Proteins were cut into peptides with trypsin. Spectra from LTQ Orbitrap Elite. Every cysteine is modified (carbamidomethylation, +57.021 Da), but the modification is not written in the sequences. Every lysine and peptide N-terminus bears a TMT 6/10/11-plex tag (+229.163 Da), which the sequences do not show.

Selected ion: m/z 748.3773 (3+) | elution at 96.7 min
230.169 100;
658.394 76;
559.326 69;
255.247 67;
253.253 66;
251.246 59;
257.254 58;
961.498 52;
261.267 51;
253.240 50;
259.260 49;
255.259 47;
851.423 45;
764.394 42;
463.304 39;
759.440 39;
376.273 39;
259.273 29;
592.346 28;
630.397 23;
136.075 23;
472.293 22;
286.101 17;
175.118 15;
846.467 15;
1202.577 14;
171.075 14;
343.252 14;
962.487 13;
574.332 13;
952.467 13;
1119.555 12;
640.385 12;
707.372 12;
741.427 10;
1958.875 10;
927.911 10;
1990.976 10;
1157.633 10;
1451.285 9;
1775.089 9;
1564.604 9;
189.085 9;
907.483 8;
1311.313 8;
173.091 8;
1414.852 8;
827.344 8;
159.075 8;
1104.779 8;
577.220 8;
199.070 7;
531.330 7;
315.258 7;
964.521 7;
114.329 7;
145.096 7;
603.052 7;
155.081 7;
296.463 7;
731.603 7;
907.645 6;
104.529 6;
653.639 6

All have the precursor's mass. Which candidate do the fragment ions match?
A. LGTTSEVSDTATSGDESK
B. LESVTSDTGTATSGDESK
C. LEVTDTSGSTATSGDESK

Answer: B

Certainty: secure, 99%
Annotation:
230.169: whole tag
658.394: b4
559.326: b3
961.498: b7
851.423: y6
764.394: y5
463.304: y2
759.440: b5
376.273: y1
592.346: y3
630.397: a4
472.293: b2
846.467: b6
343.252: b1
574.332: y3-18
952.467: y7
1119.555: b9
640.385: b4-18
707.372: y4
741.427: b5-18
531.330: a3
315.258: a1